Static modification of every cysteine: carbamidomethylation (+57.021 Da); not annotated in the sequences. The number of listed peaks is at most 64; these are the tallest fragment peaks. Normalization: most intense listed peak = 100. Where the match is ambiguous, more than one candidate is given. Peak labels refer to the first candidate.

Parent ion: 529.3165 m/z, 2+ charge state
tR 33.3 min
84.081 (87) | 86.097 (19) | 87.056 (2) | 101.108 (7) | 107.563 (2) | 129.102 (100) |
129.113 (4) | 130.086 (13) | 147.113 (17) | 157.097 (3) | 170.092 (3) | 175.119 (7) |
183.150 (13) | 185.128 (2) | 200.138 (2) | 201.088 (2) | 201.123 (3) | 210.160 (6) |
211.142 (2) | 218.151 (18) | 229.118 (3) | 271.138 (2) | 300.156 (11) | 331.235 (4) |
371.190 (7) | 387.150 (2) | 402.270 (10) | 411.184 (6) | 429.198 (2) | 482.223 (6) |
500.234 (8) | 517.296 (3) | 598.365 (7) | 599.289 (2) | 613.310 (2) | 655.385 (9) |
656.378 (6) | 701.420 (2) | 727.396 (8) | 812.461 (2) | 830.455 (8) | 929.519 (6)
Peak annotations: 147.113 = y1 +K, 218.151 = y2 +A, 331.235 = y3 +L, 402.270 = y4 +A, 517.296 = y5 +D, 701.420 = y7 +AL, 830.455 = y8 +E, 929.519 = y9 +V, 727.396 = b7, 129.102 = y1-H2O, 130.086 = y1-NH3, 200.138 = y2-H2O, 201.123 = y2-NH3, 812.461 = y8-H2O, 210.160 = b2-H2O, 211.142 = b2-NH3, 101.108 = a1, 300.156 = internal VEA, 371.190 = internal ALDA, 429.198 = internal EALD, 84.081 = immonium K-NH3, 86.097 = immonium L/I
Top hit: KVEALDALAK
How sure: confident
Modifications: none
Formula: C47H84N12O15
Theoretical neutral mass: 1056.6179 Da
Observed mass: 1056.618 Da

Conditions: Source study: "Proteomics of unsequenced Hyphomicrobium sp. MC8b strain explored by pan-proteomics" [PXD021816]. Source species: Hyphomicrobium sp. MC8b. Sample conditions: strain: MC8b; material: cells; medium: mineral minimal medium; time: exponential phase; genome: PRJEB40967. The digest was prepared with trypsin. The peptides were measured on Q Exactive HF.